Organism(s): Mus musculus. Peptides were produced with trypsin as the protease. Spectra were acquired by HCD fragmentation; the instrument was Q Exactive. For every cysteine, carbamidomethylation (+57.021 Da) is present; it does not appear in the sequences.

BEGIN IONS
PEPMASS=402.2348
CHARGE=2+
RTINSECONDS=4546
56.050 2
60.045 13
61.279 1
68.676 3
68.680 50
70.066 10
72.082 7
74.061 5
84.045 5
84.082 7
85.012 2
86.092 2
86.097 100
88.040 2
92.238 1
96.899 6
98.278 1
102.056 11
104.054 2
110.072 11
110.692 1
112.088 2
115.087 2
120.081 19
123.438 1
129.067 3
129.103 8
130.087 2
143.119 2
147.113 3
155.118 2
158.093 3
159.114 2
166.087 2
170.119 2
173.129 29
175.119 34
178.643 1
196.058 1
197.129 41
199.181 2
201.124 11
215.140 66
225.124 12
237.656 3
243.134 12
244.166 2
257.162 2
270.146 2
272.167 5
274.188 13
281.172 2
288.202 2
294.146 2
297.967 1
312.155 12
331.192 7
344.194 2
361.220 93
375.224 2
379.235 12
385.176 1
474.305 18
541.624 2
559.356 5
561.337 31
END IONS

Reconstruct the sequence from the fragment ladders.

The precursor m/z of 402.2348 at charge 2+ translates to a neutral mass of 802.455 Da.

The y-ion series, read from the C-terminus, with a start of 19.018 (water plus a proton):
y1 175.119: +156.101 = R
y2 274.188: +99.069 = V
y3 361.220: +87.032 = S
y4 474.305: +113.085 = L/I
y5 561.337: +87.032 = S
MH+ exceeds the last y ion by 242.13, corresponding to a gap (could be E + L/I, or K + N, in either order)

These singly charged ions give only part of the sequence: (242.13 Da)SLSVR. L stands for leucine or isoleucine, which have the same mass.

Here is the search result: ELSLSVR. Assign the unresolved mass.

- EL: calculated 242.127, observed 242.13
The peptide's calculated mass is 802.455 Da.

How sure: strong
Peaks accounted for: 175.119 [y1]; 274.188 [y2]; 361.220 [y3]; 474.305 [y4]; 237.656 [y4^2]; 561.337 [y5]; 281.172 [y5^2]; 243.134 [b2]; 158.093 [y1-17]; 257.162 [y2-17]; 344.194 [y3-17]; 272.167 [y5-18^2]; 225.124 [b2-18]; 312.155 [b3-18]; 102.056 [a1]; 215.140 [a2]; 173.129 [internal LS-28]; 201.124 [internal LS]; 60.045 [immonium S]; 72.082 [immonium V]; 84.045 [immonium E-18]; 86.097 [immonium L/I]; 112.088 [immonium R-17]